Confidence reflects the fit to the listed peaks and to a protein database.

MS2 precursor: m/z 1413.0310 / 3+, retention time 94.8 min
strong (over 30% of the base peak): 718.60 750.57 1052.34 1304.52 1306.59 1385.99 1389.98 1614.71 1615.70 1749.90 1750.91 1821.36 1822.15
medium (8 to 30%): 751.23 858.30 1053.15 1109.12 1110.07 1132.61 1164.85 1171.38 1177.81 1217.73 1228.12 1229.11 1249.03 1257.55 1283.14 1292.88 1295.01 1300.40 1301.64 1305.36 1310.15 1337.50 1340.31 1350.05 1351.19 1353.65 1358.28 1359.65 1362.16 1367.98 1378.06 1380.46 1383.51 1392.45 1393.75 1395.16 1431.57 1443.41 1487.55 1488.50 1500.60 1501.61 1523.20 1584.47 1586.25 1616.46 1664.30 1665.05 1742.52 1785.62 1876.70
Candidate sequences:
- QNLLQAAGNVGQASGELLQQIGESDTDPH(+57.02)FQDVLM(+15.99)QLAK: 10%
- QNLLQAAGNVGQASGELLQQIGESD(+57.02)TDPHFQDVLM(+15.99)QLAK: 10%
- QNLLQAAGNVGQASGELLQQIGE(+57.02)SDTDPHFQDVLM(+15.99)QLAK: 10%
Ions assigned (top candidate):
750.57,y12^2
1615.70,y13+i
1614.71,y13
1750.91,b33-H2O^2
1821.36,y34^2
1749.90,y32^2
1785.62,y33^2
1443.41,y25^2
1110.07,y30^3
1350.05,y23^2
1109.12,y19^2
1664.30,y30^2
1586.25,y28^2

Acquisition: Digestion enzyme: trypsin. The peptide ions were fragmented by CID. Fragment m/z values are accurate only to about 0.5.